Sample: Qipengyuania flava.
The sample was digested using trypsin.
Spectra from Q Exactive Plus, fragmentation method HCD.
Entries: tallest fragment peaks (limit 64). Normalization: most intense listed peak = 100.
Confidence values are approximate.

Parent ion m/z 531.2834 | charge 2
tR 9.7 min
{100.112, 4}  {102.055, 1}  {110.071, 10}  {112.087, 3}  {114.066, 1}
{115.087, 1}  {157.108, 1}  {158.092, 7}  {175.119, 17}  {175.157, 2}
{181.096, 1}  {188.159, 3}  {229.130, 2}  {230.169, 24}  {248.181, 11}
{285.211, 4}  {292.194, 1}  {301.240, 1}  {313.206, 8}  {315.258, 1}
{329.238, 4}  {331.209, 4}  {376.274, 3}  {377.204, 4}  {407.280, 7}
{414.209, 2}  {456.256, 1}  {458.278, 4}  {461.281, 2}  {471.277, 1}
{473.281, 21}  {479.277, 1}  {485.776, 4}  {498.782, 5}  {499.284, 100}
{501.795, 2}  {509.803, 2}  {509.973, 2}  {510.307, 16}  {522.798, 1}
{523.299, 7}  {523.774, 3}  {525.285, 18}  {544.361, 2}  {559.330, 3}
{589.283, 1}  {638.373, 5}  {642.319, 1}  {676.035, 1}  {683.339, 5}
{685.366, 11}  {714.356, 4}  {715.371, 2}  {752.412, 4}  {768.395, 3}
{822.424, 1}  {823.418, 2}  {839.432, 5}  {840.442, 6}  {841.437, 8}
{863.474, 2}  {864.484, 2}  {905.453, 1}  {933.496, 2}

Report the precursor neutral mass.
1060.552 Da [(m/z − 1.00728) × 2].

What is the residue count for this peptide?
7 residues.

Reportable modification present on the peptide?
Yes, list a TMT 6/10/11-plex tag on the N-terminus and oxidation on M1.

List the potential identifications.
(+229.16)-M(+15.99)PDLNAR (confidence 85%); else other (confidence 15%)

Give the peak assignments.
imm(R-NH3): 112.087
y1-H2O: 157.108
y1-NH3: 158.092
y1: 175.119
y2-NH3: 229.130
tag ion: 230.169
b1: 377.204
y4: 473.281
parent-CH4SO++: 499.284
b3-CH4SO: 525.285
b3: 589.283
b4-CH4SO: 638.373
y6: 685.366
b5-CH4SO: 752.412

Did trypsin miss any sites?
No missed cleavages.